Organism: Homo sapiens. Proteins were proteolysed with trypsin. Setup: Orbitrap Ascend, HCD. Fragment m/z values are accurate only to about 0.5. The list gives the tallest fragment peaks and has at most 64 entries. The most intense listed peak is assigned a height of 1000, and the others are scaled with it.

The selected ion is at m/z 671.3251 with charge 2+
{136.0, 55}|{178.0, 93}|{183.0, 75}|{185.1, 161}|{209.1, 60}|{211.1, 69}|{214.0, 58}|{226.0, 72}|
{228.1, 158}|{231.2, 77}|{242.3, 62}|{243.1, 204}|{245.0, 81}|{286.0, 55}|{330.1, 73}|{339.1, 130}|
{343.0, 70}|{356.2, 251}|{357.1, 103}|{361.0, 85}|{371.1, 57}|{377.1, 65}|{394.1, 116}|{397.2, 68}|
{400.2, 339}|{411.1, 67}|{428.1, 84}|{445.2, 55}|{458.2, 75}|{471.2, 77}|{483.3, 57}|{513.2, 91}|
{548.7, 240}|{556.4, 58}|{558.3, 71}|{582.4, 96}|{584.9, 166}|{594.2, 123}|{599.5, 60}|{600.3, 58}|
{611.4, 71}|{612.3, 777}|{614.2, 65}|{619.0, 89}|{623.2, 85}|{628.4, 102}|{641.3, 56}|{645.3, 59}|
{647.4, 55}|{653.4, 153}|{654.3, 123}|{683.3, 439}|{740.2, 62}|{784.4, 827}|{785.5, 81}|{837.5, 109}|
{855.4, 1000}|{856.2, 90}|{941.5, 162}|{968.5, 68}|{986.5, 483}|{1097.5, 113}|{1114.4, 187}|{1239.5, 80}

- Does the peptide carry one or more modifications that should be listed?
  Yes: a heavy SILAC label on R12.

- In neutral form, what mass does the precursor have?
  The value is 1340.636 Da, the product of (m/z − 1.00728) and 2.

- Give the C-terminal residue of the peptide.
  Arginine, written R.

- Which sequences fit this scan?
  INQMATAPDSQR[Label:13C(6)15N(4)]
Certainty: near certain

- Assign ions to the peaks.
  185.1 = y(1), 211.1 = b(2)-NH3, 228.1 = b(2), 339.1 = b(3)-NH3, 356.2 = b(3), 400.2 = y(3), 548.7 = y(10)-H2O 2+, 558.3 = b(5), 594.2 = y(5)-H2O, 612.3 = y(5), 641.3 = b(6)-H2O, 683.3 = y(6), 784.4 = y(7), 785.5 = y(7) iso1, 837.5 = y(8)-H2O, 855.4 = y(8), 968.5 = y(9)-H2O, 986.5 = y(9), 1097.5 = y(10)-NH3, 1114.4 = y(10)